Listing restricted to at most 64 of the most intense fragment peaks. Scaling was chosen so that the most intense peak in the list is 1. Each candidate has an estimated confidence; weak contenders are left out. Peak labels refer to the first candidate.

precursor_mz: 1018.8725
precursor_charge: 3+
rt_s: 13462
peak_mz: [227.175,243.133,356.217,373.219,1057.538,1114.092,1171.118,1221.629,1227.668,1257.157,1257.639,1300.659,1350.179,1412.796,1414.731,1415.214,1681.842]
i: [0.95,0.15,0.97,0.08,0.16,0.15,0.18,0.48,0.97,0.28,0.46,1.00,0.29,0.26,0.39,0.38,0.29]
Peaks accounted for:
mz,ion
227.175,b2
243.133,internal-LE
356.217,b3
373.219,y3
1171.118,y21++
1221.629,y22++
1227.668,y11
1257.157,y23++
1300.659,y24++
1350.179,y25++
1412.796,y13
1414.731,b13
1681.842,b16-H2O
Best match: ILEVSATDIENTQLDGKPLTDLLMAPTR
Est. probability: 90%
Elemental formula: C132H224N34O46S
Calculated monoisotopic mass: 3053.5955 Da
Share of listed intensity explained: 85%
Backbone bonds with an ion: 10 of 27
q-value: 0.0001
Protein: Phosphoribosylformylglycinamidine cyclo-ligase (purM, Q88MA9)
Position in protein: 200-227
Organism: Pseudomonas putida
Measured neutral mass: 3053.596 Da

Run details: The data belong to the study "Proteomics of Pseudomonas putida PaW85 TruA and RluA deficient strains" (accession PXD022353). The biological material was derived from Pseudomonas putida KT2440. Proteins were proteolysed with trypsin. The instrument used was LTQ Orbitrap XL.